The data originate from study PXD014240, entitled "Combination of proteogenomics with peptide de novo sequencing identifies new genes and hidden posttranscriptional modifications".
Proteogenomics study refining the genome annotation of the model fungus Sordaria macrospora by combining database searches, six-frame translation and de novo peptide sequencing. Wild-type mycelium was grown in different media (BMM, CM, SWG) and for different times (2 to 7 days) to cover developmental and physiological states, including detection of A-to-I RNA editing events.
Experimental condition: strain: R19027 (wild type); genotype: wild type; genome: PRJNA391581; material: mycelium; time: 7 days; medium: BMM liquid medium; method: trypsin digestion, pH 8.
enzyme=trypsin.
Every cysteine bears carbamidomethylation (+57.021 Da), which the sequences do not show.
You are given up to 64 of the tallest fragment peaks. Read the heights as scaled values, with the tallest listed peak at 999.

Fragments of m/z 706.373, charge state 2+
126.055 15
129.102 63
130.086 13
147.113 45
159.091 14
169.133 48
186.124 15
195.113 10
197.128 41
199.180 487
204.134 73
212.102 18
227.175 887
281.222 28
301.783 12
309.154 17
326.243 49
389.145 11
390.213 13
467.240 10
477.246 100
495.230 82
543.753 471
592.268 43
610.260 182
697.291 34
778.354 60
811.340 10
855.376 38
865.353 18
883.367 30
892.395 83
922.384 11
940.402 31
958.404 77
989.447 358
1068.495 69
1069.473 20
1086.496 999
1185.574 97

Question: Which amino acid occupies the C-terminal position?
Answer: Residue: lysine (K).

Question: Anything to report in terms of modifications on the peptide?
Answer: The answer is no.

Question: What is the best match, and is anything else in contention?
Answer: ILVPPNWDSWGK, probability 0.99

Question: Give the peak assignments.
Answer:
1086.496: y9
227.175: b2
199.180: a2
543.753: y9++
989.447: y8
610.260: int PPNWD
477.246: y4
1185.574: y10
892.395: y7
495.230: y8++
204.134: y2
1068.495: y9-H2O
129.102: y1-H2O
778.354: y6
326.243: b3
169.133: int VP-CO
147.113: y1
592.268: y5
197.128: int VP
697.291: int PPNWDS
1069.473: y9-NH3
212.102: int PN
309.154: int PPN
186.124: y2-H2O
159.091: Imm-W
130.086: y1-NH3
390.213: y3
389.145: int WDS
195.113: int PP

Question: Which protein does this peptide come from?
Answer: Dynein light intermediate chain (SMACR_06004, A0A8S8ZEQ0), residues 309 to 320.